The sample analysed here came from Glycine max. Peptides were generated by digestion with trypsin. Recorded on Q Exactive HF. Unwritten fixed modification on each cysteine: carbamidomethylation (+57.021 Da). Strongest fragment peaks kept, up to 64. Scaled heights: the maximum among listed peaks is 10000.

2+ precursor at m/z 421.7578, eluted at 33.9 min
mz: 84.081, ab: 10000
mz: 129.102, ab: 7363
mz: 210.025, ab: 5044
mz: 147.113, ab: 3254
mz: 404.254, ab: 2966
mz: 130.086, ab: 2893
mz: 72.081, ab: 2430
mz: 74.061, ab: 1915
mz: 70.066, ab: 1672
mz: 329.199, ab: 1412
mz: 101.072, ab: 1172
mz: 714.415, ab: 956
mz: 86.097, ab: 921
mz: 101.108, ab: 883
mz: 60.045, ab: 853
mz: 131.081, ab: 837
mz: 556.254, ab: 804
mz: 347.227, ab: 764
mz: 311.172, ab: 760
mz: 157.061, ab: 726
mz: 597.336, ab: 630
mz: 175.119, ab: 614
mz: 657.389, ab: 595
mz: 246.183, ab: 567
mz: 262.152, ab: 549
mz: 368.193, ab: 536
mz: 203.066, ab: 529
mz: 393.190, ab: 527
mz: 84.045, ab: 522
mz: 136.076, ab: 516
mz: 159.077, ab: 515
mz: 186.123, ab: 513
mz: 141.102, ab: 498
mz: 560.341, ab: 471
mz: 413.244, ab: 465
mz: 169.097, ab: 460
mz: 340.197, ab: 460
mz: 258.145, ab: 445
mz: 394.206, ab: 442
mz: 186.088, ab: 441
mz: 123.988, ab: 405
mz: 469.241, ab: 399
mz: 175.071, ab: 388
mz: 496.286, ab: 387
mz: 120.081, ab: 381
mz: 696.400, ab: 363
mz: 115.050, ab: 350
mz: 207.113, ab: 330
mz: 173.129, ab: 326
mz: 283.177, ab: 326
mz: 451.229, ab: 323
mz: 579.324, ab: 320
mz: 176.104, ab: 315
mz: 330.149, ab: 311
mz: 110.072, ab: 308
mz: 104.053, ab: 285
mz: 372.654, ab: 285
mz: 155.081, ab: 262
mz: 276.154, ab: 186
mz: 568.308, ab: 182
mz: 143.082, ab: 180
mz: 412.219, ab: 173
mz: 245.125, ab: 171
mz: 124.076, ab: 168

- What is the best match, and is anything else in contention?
  1. KGPGGVTVK, confident, 99%

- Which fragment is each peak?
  {"K-NH3 immonium": 84.081, "y1-H2O": 129.102, "y1": 147.113, "y1-NH3": 130.086, "V immonium": 72.081, "T immonium": 74.061, "P immonium": 70.066, "y7++": 329.199, "y8": 714.415, "a1": 101.108, "y3": 347.227, "internal-PGGV": 311.172, "b7": 597.336, "y7": 657.389, "y2": 246.183, "b2": 186.123, "y6": 560.341, "prec-NH3++": 413.244, "b2-NH3": 169.097, "b4": 340.197, "internal-GVT": 258.145, "b6": 496.286, "b8": 696.400, "b3": 283.177, "b7-H2O": 579.324, "internal-PGGVT": 412.219}

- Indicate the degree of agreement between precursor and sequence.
  The calculated m/z equals 421.7584; accordingly, the error equals -1.3 ppm.